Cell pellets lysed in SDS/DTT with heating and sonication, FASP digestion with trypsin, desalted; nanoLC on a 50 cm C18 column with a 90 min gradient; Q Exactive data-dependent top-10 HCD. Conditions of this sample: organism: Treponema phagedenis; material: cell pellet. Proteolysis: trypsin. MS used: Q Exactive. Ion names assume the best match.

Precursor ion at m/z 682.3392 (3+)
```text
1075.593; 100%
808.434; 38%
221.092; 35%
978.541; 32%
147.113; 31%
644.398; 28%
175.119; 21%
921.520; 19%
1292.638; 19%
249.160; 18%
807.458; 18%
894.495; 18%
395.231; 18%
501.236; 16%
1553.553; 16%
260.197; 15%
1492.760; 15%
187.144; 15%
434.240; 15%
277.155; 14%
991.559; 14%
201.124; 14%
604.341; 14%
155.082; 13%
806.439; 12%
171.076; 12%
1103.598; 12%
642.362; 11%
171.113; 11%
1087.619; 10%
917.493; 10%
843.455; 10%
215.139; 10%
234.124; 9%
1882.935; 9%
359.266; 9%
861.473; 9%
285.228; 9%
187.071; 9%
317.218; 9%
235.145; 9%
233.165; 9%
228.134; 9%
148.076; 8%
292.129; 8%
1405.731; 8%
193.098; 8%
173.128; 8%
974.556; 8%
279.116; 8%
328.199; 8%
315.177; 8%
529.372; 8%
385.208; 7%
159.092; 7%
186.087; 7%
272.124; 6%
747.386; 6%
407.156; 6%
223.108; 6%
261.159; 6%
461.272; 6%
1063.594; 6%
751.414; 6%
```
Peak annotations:
y1 +K	147.113
y3 +AV	317.218
y7	806.439
y9 +GK	991.559
y12 +DDA	1292.638
y13 +L	1405.731
y14 +S	1492.760
b2 +YG	221.092
b3 +A	292.129
a2	193.098
Leading candidate: YGANFSLDDAGKDFVQAVK [0.99]
Modifications: none
Error: +2.7 ppm
Bond coverage: 9 of 18
Observed mass: 2043.996 Da
Likely also present: TSTPGLGFAVWTK, charge 2, m/z 682.87; its peaks: y3 434.240, y5 604.341, y6 751.414, y7 808.434, y8 921.520, y9 978.541, y10 1075.593